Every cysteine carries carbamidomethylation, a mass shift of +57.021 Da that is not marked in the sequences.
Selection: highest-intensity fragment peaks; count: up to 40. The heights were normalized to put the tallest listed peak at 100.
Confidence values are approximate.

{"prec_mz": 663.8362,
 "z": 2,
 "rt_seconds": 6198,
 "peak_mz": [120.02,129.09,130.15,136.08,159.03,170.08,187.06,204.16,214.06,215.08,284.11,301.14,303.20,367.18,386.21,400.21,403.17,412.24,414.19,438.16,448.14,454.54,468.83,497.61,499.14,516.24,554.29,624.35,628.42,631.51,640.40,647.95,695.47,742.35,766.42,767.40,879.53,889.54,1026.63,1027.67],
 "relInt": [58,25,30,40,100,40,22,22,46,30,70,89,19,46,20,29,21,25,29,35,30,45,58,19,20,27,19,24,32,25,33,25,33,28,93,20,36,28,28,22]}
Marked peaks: y2 +GK at 204.16, y3 +Y at 367.18, y4 +A at 438.16, y5 +W at 624.35, y6 +A at 695.47, y7 +A at 766.42, y8 +L at 879.53, y9 +F at 1026.63, b2 +WN at 301.14, b3 +F at 448.14, b7 at 889.54, y1-H2O at 129.09, y1-NH3 at 130.15, y2-NH3 at 187.06, b2-NH3 at 284.11, imm F at 120.02, imm Y at 136.08, y7 M+1 at 767.40, y9 M+1 at 1027.67
Proposed peptides:
#1 WNFLAAWAYGK: very high, 99%
PTMs: none
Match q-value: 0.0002
Precursor neutral mass: 1325.658 Da

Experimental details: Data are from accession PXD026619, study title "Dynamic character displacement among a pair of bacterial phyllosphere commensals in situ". Species in the dataset: Rhizobium sp. Leaf68 and Sphingomonas sp. Leaf257. The enzyme used for digestion was trypsin. Instrument: Orbitrap Fusion; fragmentation: HCD. Fragment m/z values are accurate only to about 0.5.